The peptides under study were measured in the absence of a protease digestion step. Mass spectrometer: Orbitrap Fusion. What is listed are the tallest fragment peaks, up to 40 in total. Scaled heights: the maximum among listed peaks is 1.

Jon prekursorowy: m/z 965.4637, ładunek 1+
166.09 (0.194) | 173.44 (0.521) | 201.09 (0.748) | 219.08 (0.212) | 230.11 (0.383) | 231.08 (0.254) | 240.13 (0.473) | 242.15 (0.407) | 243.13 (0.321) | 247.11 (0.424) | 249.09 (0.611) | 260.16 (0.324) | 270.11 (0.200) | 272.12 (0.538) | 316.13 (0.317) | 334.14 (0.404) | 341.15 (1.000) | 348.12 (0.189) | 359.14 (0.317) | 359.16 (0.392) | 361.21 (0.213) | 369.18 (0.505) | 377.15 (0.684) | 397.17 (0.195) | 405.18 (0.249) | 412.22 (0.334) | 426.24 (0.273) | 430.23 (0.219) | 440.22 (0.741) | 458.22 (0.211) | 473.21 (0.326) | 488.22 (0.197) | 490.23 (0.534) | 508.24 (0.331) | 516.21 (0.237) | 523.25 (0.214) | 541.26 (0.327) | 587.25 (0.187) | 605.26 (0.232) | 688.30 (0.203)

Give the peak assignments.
{"y2 +QL": 260.16, "y3 +T": 361.21, "y4 +M(ox)": 508.24, "b2 +AE": 201.09, "b3 +A": 272.12, "b4 +S": 359.16, "b5 +V": 458.22, "b6 +M(ox)": 605.26, "y2-H2O": 242.15, "y4-H2O": 490.23, "b4-H2O": 341.15, "b5-H2O": 440.22, "b6-CH4SO": 541.26, "b6-H2O": 587.25, "b7-H2O": 688.30, "a5": 430.23, "internal SVM(ox)-H2O": 316.13, "internal SVM(ox)": 334.14, "internal M(ox)TQ-H2O": 359.14, "internal M(ox)TQ": 377.15, "internal ASVM(ox)": 405.18}

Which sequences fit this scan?
AEASVM(ox)TQL
Reliability: 0.99
Other possibilities: -

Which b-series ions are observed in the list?
b2, b3, b4, b5 and b6.